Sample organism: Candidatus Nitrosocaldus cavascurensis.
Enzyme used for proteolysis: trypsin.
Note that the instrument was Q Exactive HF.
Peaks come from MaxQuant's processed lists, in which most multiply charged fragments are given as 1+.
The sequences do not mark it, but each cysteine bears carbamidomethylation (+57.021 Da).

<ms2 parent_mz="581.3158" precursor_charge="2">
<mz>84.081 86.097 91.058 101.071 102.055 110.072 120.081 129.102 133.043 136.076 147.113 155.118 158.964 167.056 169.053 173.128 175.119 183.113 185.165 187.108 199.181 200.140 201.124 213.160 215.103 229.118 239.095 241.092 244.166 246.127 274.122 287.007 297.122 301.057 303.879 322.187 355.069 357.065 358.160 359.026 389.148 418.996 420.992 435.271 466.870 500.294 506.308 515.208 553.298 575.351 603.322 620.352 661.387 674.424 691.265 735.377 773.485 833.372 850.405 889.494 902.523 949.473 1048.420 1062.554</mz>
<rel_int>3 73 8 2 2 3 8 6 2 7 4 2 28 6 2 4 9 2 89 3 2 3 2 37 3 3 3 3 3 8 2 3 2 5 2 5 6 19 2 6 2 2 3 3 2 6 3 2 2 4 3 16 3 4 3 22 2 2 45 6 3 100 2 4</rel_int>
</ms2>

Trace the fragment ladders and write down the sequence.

The 2+ precursor ion, m/z 581.3158, has neutral mass 1160.617 Da.

y series, reading in from the C-terminus, initial value water plus a proton (19.018):
y1 175.119: +156.101 = R
y2 322.187: +147.068 = F
y3 435.271: +113.084 = L/I
y4 506.308: +71.037 = A
y5 620.352: +114.044 = N
y6 735.377: +115.025 = D
y7 850.405: +115.028 = D
y8 949.473: +99.068 = V
y9 1062.554: +113.081 = L/I
What remains between the final y ion and the whole peptide (MH+)? 99.07 = V

Peptide matched to the spectrum: VIVDDNALFR, computed mass 1160.619 Da. The masses do not tell L from I, so that choice is not read from the ladders.

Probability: 99%
Fragment assignments: 949.47: y8; 185.17: a2; 86.10: immonium L/I; 850.41: y7; 213.16: b2; 735.38: y6; 620.35: y5; 175.12: y1; 120.08: immonium F; 322.19: y2; 1062.55: y9; 435.27: y3; 506.31: y4; 603.32: y5-17; 215.10: int(VD); 187.11: int(VD-28); 833.37: y7-17